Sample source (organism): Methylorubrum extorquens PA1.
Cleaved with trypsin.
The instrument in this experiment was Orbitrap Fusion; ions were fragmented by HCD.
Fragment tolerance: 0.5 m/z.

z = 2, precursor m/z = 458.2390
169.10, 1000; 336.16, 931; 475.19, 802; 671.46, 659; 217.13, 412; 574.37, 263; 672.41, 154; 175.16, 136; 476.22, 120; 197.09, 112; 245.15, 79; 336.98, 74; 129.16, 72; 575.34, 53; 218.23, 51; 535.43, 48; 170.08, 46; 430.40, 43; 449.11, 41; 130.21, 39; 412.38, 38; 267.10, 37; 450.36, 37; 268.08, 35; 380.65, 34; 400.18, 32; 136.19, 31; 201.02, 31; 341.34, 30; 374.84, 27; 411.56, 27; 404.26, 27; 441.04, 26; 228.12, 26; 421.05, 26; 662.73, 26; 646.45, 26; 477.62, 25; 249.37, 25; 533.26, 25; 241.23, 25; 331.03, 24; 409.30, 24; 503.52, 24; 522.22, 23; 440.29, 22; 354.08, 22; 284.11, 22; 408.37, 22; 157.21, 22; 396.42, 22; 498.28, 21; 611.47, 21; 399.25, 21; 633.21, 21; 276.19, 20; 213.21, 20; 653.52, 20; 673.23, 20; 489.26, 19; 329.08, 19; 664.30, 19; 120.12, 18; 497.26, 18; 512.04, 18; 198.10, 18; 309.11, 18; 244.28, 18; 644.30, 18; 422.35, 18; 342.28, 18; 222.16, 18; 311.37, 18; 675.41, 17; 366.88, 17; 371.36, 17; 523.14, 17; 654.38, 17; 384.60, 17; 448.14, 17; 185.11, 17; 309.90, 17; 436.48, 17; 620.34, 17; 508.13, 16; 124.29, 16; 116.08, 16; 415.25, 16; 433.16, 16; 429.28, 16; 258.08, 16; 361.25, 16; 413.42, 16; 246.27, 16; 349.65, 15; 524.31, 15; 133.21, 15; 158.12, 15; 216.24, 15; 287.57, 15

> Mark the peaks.
y1 +R (175.16); y3 +ND (404.26); y4 +A (475.19); y5 +V (574.37); y6 +P (671.46); y6^2 (336.16); b2 +LM (245.15); a2 (217.13); y4 iso1 (476.22); y5 iso1 (575.34); y6 iso1 (672.41)

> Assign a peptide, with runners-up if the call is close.
  LMPVANDR	confident, 98%